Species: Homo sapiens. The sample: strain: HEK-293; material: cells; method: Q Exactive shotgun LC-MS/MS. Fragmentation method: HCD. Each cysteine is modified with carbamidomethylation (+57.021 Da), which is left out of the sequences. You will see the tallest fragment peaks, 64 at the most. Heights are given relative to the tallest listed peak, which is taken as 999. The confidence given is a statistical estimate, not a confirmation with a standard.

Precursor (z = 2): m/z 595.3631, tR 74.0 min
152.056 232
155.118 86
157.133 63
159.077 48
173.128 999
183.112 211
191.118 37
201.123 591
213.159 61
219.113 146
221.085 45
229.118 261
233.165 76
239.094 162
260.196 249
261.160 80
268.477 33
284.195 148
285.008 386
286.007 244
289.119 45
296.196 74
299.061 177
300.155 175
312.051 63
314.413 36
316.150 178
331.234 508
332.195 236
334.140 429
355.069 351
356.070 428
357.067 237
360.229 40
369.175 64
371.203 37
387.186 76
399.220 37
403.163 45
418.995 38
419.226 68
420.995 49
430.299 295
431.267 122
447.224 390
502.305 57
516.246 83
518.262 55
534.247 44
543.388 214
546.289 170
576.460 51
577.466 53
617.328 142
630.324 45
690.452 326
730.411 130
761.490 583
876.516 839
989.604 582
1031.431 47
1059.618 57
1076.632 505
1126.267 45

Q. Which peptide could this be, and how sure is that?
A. LSLDAFLVALK
How sure: 0.99

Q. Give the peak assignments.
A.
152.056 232 unassigned
155.118 86 unassigned
157.133 63 unassigned
159.077 48 unassigned
173.128 999 a(2)+
183.112 211 b(2)-H2O+
191.118 37 internal AF-CO
201.123 591 b(2)+
213.159 61 internal LV
219.113 146 internal AF
221.085 45 unassigned
229.118 261 internal LD
233.165 76 internal FL-CO
239.094 162 unassigned
260.196 249 y(2)+
261.160 80 internal FL
268.477 33 unassigned
284.195 148 internal LVA
285.008 386 unassigned
286.007 244 unassigned
289.119 45 unassigned
296.196 74 b(3)-H2O+
299.061 177 unassigned
300.155 175 internal LDA
312.051 63 unassigned
314.413 36 unassigned
316.150 178 internal SLD
331.234 508 y(3)+
332.195 236 internal AFL
334.140 429 internal DAF
355.069 351 unassigned
356.070 428 unassigned
357.067 237 unassigned
360.229 40 internal FLV
369.175 64 unassigned
371.203 37 unassigned
387.186 76 internal SLDA
399.220 37 unassigned
403.163 45 unassigned
418.995 38 unassigned
419.226 68 unassigned
420.995 49 unassigned
430.299 295 y(4)+
431.267 122 internal AFLV
447.224 390 internal LDAF
502.305 57 unassigned
516.246 83 unassigned
518.262 55 unassigned
534.247 44 unassigned
543.388 214 y(5)+
546.289 170 unassigned
576.460 51 unassigned
577.466 53 unassigned
617.328 142 unassigned
630.324 45 unassigned
690.452 326 y(6)+
730.411 130 unassigned
761.490 583 y(7)+
876.516 839 y(8)+
989.604 582 y(9)+
1031.431 47 unassigned
1059.618 57 unassigned
1076.632 505 y(10)+
1126.267 45 unassigned